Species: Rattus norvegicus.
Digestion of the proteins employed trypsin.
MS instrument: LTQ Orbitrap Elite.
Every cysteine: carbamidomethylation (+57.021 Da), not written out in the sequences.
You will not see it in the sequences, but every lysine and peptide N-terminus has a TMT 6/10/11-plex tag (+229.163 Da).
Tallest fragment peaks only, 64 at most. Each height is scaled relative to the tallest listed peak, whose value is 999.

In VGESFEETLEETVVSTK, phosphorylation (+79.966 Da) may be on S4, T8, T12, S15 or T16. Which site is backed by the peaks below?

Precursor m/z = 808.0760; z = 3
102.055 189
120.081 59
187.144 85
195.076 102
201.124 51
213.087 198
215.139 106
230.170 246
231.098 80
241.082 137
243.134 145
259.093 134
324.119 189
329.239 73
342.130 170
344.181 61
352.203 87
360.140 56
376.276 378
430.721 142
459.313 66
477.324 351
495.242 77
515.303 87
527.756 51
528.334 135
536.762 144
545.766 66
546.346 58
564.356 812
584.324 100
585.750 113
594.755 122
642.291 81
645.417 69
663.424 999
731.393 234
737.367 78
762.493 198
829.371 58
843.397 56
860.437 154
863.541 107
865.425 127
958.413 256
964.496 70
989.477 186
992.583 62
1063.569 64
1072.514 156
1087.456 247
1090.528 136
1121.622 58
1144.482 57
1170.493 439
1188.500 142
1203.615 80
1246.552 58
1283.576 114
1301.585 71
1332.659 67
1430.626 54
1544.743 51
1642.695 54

Result: site S4, VGES[Phospho]FEETLEETVVSTK. Ion(s) b5+ at 829.371, b6+ at 958.413 and b7+ at 1087.456: match for S4, no match for T8. Looking at b6+ at 958.413, b7+ at 1087.456 and b8+ at 1188.500, the match is with S4, not with T12. S4 accounts for y3+ at 564.356, y4+ at 663.424 and b6+ at 958.413, which S15 cannot do.

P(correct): 99%
Fragment matches:
y4+	663.424
y3+	564.356
b8-H2O+	1170.493
y1+	376.276
y2+	477.324
b6+	958.413
b7+	1087.456
whole tag	230.170
b5-H3PO4+	731.393
y5+	762.493
int. ET-H2O	213.087
E immonium	102.055
b7-H3PO4+	989.477
int. EET-H2O	342.130
b6-H3PO4+	860.437
int. LE	243.134
b8+	1188.500
int. EE-H2O	241.082
b8-H3PO4+	1090.528
int. EE	259.093
b9-H2O+	1283.576
y6+	863.541
int. TL	215.139
b4-H3PO4+	584.324
b3+	515.303
int. TL-CO	187.144
int. ET	231.098
b9-H3PO4+	1203.615
b1+	329.239
b9+	1301.585
y4-H2O+	645.417
b10-H3PO4+	1332.659
y2-H2O+	459.313
y7+	992.583
int. ETL	344.181
F immonium	120.081
b5+	829.371
y3-H2O+	546.346
y8+	1121.622
int. EET	360.140
b10+	1430.626
int. TV	201.124